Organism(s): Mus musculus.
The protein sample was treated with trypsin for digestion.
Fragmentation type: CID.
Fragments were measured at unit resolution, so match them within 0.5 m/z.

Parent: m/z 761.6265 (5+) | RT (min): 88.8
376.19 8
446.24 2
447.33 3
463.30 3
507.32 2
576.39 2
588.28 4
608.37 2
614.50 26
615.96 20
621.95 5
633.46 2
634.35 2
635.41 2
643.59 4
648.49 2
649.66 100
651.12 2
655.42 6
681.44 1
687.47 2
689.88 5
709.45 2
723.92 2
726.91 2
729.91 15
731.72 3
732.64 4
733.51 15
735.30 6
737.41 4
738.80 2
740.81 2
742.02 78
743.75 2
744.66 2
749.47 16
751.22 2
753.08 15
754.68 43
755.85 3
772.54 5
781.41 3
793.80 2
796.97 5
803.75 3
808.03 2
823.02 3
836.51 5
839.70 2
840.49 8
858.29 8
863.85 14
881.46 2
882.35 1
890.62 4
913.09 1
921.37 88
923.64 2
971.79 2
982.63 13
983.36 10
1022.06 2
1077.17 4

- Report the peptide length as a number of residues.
  Residue count: 31.

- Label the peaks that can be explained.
  376.19 is y1, 463.30 is y2, 921.37 is y16^2, 614.50 is y16^3, 971.79 is y17^2, 982.63 is b15^2, 446.24 is y2-17

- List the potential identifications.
  1. (tmt)-SK(tmt)PELPPGLSPEATTPVTPSRPEGGETGLSK(tmt), confident

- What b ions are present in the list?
  b15.

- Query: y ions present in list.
  y1, y2, y16 and y17.

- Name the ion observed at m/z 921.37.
  The ion y16^2 gives the peak at m/z 921.37; it corresponds to the last 16 residues (PVTPSRPEGGETGLSK), charge 2+.